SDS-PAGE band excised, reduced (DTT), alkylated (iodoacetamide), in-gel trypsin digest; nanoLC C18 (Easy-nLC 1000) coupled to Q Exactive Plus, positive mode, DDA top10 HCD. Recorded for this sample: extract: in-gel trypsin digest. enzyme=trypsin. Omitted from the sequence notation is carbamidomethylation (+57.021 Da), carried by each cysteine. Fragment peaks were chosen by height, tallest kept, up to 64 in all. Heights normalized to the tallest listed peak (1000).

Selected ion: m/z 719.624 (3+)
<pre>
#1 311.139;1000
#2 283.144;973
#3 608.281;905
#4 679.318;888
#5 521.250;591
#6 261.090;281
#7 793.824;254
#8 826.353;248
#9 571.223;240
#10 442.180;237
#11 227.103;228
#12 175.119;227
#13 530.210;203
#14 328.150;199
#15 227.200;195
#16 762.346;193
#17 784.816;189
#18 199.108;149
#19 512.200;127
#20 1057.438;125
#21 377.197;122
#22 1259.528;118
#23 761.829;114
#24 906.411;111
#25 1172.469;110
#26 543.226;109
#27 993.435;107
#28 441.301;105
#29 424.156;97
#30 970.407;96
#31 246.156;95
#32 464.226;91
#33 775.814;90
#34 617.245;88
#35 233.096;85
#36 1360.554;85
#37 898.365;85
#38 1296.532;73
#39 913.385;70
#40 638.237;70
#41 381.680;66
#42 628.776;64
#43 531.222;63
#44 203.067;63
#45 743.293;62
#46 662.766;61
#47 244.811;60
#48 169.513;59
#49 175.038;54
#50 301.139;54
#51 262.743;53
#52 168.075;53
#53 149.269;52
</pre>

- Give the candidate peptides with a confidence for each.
  FYMEPETSDSGSM[Oxidation]ASGSMAR - almost certain, 99%

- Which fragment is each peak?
  175.119 (y1+); 199.108 (EP-CO internal); 203.067 (SD internal); 227.103 (EP internal); 233.096 (ME-CO internal); 246.156 (y2+); 261.090 (ME internal); 283.144 (a2+); 311.139 (b2+); 328.150 (PET internal); 377.197 (y3+); 424.156 (YME internal); 442.180 (b3+); 464.226 (y4+); 521.250 (y5+); 530.210 (PETSD internal); 543.226 (a4+); 571.223 (b4+); 608.281 (y6+); 617.245 (PETSDS internal); 679.318 (y7+); 761.829 (y16-CH4SO++); 784.816 (y16-H2O++); 793.824 (y16++); 826.353 (y8+); 898.365 (b7+); 906.411 (y10-CH4SO+); 913.385 (y9+); 970.407 (y10+); 993.435 (y11-CH4SO+); 1057.438 (y11+); 1172.469 (y12+); 1360.554 (y14+)